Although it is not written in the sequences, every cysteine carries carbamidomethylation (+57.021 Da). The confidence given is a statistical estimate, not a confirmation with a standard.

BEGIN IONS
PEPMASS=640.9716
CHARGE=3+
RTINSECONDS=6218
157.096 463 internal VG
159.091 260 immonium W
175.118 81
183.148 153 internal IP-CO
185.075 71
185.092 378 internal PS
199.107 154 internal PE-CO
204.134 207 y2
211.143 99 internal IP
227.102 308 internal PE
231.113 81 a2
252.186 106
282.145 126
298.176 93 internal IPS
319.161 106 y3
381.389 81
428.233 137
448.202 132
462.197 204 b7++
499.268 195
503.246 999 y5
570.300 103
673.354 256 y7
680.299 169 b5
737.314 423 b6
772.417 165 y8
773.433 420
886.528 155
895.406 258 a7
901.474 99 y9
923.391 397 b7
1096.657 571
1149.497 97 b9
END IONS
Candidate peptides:
1) [-17.0265]-QFHFHGWPEVGIPSDGK	near certain
Chemical formula: C91H121N23O24
Calculated monoisotopic mass: 1919.8955 Da
Precursor mass error: -1.3 ppm
Bond coverage: 9 of 16
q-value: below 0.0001
Observed mass: 1919.893 Da
Order not shown by the fragments: Q1-H5, G11-I12, P13-S14, G16-K17

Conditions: The specimen is from Homo sapiens. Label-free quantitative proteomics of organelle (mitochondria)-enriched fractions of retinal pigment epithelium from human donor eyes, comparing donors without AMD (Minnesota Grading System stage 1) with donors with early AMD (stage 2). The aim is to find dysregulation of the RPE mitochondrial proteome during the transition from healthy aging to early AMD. Proteolytic enzyme: trypsin. Instrument: Orbitrap Fusion Lumos.